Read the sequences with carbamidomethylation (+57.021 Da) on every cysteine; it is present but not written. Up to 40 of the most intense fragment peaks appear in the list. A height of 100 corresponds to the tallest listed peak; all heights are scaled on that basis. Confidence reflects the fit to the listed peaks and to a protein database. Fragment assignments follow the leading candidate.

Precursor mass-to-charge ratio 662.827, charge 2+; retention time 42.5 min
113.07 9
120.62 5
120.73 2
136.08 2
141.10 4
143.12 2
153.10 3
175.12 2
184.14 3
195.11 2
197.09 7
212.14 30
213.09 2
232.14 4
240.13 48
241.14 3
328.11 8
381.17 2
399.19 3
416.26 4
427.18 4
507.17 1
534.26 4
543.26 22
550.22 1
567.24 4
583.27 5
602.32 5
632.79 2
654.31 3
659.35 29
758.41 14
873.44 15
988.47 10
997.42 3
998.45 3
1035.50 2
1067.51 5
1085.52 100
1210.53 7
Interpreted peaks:
175.12	y1
212.14	a2
213.09	int PD
232.14	y2
240.13	b2
328.11	int PDD
416.26	y4
427.18	int PDDV
534.26	y11-H2O^2
543.26	y11^2
550.22	b5-NH3
567.24	b5
602.32	y6
654.31	prec-NH3^2
659.35	y7
758.41	y8
873.44	y9
988.47	y10
1067.51	y11-H2O
1085.52	y11
Candidates, best first:
* (+26.02)-VNPDDVGGEALGR [0.70]
Observed mass: 1323.639 Da

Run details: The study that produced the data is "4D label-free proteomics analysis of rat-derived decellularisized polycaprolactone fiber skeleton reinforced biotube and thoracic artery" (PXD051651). Biological source: Rattus norvegicus. The sample: material: decellularized polycaprolactone fiber reinforced biotube. Protease: trypsin. Precursors were fragmented using HCD; instrument: Orbitrap Fusion.